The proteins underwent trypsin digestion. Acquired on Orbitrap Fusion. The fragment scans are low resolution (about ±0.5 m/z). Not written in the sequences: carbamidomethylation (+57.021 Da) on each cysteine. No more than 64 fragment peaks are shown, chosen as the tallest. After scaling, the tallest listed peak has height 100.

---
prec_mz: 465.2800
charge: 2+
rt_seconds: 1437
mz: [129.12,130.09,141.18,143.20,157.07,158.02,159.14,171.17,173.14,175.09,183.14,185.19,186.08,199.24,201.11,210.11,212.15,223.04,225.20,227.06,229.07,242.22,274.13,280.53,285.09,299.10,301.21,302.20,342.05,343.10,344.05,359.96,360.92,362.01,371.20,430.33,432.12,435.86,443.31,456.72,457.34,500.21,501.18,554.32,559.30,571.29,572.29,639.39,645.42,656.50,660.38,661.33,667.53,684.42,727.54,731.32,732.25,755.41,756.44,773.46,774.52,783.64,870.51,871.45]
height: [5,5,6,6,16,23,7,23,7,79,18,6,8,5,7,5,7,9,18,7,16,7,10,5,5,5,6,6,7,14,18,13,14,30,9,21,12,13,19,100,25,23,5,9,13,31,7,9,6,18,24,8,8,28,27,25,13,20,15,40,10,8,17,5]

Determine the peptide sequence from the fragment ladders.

Precursor m/z = 465.2800, charge = 2+, neutral mass = 928.545 Da.

y series | from C-terminus | start H2O + H+ (19.018):
y1 175.09: +156.07 = R
y 430.33: +255.24 = tentatively R + V, order unknown
y 559.30: +128.97 = E
y 660.38: +101.08 = T
y 773.46: +113.08 = L/I
Intact peptide (MH+) less the final y ion: 156.09 = R

b series, N-terminal end first, starting from the mass of a proton (1.007):
b 371.20: +370.19 = a gap that this step does not resolve
b 500.21: +129.01 = E
b 571.29: +71.08 = A
b 684.42: +113.13 = L/I
b 755.41: +70.99 = A
Delta (MH+ - H2O - last b): 156.13 = R

The sequence assigned to this spectrum is RLTEALAR, and its computed mass is 928.545 Da. The ladders do not distinguish L from I.

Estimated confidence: firm
Peak annotations:
a1	129.12
y1-18	157.07
y1	175.09
a2	242.22
b3	371.20
y4	430.33
precursor-18^2	456.72
b4	500.21
b4 isotope	501.18
b5-17	554.32
y5	559.30
b5	571.29
b5 isotope	572.29
y6	660.38
y6 isotope	661.33
b6	684.42
b7	755.41
y7	773.46
y7 isotope	774.52